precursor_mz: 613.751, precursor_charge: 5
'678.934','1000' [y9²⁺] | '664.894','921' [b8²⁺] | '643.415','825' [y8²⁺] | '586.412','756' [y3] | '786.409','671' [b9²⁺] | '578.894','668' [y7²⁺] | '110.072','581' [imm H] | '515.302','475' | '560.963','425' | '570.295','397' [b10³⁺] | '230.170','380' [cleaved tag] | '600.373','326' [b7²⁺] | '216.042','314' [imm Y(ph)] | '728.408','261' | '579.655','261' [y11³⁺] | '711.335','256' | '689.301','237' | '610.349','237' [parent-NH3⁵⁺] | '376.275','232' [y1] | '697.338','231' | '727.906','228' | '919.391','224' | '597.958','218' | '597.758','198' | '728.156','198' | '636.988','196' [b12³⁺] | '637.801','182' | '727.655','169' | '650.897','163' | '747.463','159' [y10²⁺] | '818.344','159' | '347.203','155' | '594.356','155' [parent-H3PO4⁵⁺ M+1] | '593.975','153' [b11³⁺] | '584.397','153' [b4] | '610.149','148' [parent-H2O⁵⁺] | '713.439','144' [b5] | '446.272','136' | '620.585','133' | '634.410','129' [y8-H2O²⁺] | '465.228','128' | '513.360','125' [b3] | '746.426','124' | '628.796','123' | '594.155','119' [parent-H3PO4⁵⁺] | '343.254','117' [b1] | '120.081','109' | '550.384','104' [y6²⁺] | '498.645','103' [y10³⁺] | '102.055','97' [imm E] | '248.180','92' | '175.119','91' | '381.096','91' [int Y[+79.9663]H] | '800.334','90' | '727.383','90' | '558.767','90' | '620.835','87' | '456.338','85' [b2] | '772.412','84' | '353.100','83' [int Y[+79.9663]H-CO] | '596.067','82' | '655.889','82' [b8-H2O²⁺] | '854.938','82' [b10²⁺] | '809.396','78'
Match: [+229.1629]-LLGAEEK[+229.1629]EY[+79.9663]HAEGGK[+229.1629]VPIK[+229.1629] (99%)
Modified residues: a TMT 6/10/11-plex tag on the N-terminus, a TMT 6/10/11-plex tag on K7, phosphorylation on Y9, a TMT 6/10/11-plex tag on K15 and a TMT 6/10/11-plex tag on K19
Chemical formula: C125[13C]16H231N28[15N]4O40P
Monoisotopic mass: 3063.7181 Da
Share of listed intensity explained: 65%
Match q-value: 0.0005
Protein: Epidermal growth factor receptor (EGFR, P00533)
Organism: Homo sapiens
Order not shown by the fragments: E6-K7, G14-V16, P17-I18

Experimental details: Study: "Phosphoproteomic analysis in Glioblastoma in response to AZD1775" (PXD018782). The material is from Homo sapiens. Conditions of this sample: strain: patient-derived xenograft line GBM84; material: glioblastoma xenograft tumour tissue; health: glioblastoma; method: TMT10plex labelling. Protease: trypsin. Method used for fragmentation: HCD.